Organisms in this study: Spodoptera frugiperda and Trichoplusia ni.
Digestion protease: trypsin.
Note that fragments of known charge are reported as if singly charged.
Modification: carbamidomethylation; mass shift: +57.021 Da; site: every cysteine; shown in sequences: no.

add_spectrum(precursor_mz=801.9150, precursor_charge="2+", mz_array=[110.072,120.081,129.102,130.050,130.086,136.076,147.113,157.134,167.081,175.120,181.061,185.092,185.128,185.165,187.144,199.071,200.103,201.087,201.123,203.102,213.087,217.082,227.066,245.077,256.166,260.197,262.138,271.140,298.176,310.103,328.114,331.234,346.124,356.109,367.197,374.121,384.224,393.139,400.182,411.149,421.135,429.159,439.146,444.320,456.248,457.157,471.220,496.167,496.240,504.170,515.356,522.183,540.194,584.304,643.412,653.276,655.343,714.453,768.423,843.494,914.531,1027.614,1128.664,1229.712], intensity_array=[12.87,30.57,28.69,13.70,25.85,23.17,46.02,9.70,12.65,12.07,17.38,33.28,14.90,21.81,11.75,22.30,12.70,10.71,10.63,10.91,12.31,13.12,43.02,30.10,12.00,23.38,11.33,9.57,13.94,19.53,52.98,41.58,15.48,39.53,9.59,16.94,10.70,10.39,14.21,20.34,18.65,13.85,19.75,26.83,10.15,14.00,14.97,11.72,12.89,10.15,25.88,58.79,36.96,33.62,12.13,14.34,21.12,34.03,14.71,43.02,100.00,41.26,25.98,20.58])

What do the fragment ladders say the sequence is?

With a charge of 2+, the precursor at m/z 801.9150 amounts to 1601.815 Da as a neutral molecule.

The y series goes from the C-terminus, and its starting value is water plus a proton (19.018):
y1 147.113: +128.095 = K
y2 260.197: +113.084 = L/I
y3 331.234: +71.037 = A
y4 444.320: +113.086 = L/I
y5 515.356: +71.036 = A
y6 643.412: +128.056 = Q
y7 714.453: +71.041 = A
y8 843.494: +129.041 = E
y9 914.531: +71.037 = A
y10 1027.614: +113.083 = L/I
y11 1128.664: +101.050 = T
y12 1229.712: +101.048 = T
Remainder from the last y ion to MH+: 373.11 = a stretch that the mass alone does not identify

b series (read from the N-terminus; start 1.007, a proton):
b2 245.077: +244.070 = a gap that could be D + E, or M(+15.99) + P
b3 374.121: +129.044 = E

From these steps alone: <244.070>ETTLAEAQALALK. L stands for leucine or isoleucine, which have the same mass.

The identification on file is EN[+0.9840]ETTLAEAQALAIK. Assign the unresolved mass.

244.070 Da is EN[+0.9840], whose residues add up to 244.070.
The whole peptide comes to 1601.815 Da, against 1601.815 measured.

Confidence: high
Fragment ions: y(1) (147.113), y(2) (260.197), y(3) (331.234), y(4) (444.320), y(5) (515.356), y(6) (643.412), y(7) (714.453), y(8) (843.494), y(9) (914.531), y(10) (1027.614), y(11) (1128.664), y(12) (1229.712), b(2) (245.077), b(3) (374.121), y(1)-H2O (129.102), y(1)-NH3 (130.086), b(2)-H2O (227.066), b(3)-H2O (356.109), b(4)-H2O (457.157), a(2) (217.082), a(3) (346.124), internal LA-CO (157.134), internal TT-H2O (185.092), internal LA (185.128), internal AQ (200.103), internal AE (201.087), internal TT (203.102), internal ALA (256.166), internal AQA (271.140), internal AQAL (384.224), internal AEAQ (400.182)